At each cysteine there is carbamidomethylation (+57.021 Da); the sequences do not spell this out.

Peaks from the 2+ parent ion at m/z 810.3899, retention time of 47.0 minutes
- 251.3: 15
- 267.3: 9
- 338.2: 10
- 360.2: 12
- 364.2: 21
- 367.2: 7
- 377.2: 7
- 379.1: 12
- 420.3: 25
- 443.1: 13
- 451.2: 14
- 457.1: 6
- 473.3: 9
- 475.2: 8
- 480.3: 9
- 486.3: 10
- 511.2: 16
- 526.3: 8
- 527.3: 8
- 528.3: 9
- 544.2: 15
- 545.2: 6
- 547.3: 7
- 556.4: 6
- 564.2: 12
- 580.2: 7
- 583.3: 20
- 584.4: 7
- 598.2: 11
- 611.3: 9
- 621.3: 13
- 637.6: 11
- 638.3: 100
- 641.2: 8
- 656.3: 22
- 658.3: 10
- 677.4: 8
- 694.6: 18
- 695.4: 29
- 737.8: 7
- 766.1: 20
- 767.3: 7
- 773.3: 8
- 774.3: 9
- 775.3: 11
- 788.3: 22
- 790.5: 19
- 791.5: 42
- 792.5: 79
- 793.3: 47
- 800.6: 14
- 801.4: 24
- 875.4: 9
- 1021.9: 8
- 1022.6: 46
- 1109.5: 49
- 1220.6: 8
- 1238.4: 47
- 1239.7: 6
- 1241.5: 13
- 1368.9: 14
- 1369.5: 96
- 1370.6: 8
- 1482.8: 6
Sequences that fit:
1) HLMESPANEMTPTR[Label:13C(6)] (firm, 99%)
Molecular formula: C60[13C]6H108N20O23S2 | Theoretical neutral mass: 1618.7539 Da | Mass error: +7.0 ppm | Matched intensity: 38% | Bonds covered: 9 of 13 | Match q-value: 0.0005 | From protein: Cytosol aminopeptidase (Lap3, Q9CPY7) | Position in protein: 201-214 | Measured neutral mass: 1618.765 Da
Annotation: 251.3 is b(2); 364.2 is b(3)-H2O; 379.1 is y(3); 480.3 is y(4); 511.2 is b(4); 580.2 is b(5)-H2O; 598.2 is b(5); 611.3 is y(5); 621.3 is b(11)++; 677.4 is b(6)-H2O; 695.4 is b(6); 801.4 is precursor-H2O++; 1022.6 is y(9); 1109.5 is y(10); 1220.6 is y(11)-H2O; 1238.4 is y(11); 1241.5 is b(11); 1369.5 is y(12); 1370.6 is y(12) isotope; 1482.8 is y(13)

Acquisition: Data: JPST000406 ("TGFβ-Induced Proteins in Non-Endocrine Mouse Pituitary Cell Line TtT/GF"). The material is from Mus musculus. Sample details: strain: TtT/GF; material: cultured cells; silac mix: vehicle (light) and SB431542 TGFβ receptor I inhibitor (heavy); fraction: fraction 7. The protein sample was treated with trypsin for digestion. The peptides were measured on LTQ Orbitrap. Fragments were measured at unit resolution, so match them within 0.5 m/z.